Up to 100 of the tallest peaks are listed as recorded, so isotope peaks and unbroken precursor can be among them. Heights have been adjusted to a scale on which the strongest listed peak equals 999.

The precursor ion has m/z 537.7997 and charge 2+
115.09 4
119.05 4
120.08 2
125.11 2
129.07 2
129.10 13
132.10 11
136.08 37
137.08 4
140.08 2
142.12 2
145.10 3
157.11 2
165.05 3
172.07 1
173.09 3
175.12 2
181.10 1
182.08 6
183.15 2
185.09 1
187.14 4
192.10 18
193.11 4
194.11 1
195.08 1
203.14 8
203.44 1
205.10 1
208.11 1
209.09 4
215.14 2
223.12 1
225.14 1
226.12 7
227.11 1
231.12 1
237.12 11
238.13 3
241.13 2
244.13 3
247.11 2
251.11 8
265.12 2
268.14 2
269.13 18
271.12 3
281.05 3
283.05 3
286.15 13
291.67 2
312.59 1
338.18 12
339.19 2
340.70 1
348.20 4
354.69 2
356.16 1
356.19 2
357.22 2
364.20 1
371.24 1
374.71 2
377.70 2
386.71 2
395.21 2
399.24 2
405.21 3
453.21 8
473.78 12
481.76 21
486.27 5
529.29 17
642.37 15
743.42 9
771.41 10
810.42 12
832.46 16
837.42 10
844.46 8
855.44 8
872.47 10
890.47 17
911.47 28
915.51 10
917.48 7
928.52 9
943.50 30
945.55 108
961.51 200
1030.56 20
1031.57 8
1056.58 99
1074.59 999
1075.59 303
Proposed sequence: ERLSRETAL
Estimated confidence: 90%
Alternative assignments: -
PTMs: none; Chemical formula: C44H79N15O16; Matched intensity: 69%; Bonds covered: 8 of 8; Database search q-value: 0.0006; Measured neutral mass: 1073.585 Da
Matched peaks:
132.10	y1
203.14	y2
945.55	y8
286.15	b2
399.24	b3
486.27	b4
642.37	b5
771.41	b6
872.47	b7
943.50	b8
386.71	y7-NH3++
928.52	y8-NH3
268.14	b2-H2O
269.13	b2-NH3
377.70	b6-NH3++
855.44	b7-NH3
371.24	a3
743.42	a6
844.46	a7
915.51	a8
1074.59	parent
1075.59	parent iso1

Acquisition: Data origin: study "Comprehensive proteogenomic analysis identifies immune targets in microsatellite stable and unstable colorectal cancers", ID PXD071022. Organism of origin: Homo sapiens. Sample details: material: primary tumor tissue (colon); clinical group: colorectal adenocarcinoma; extract: HLA class I peptides (W6/32 immunoprecipitation). Proteolytic digestion was not part of the sample preparation. These spectra were measured on Orbitrap Ascend.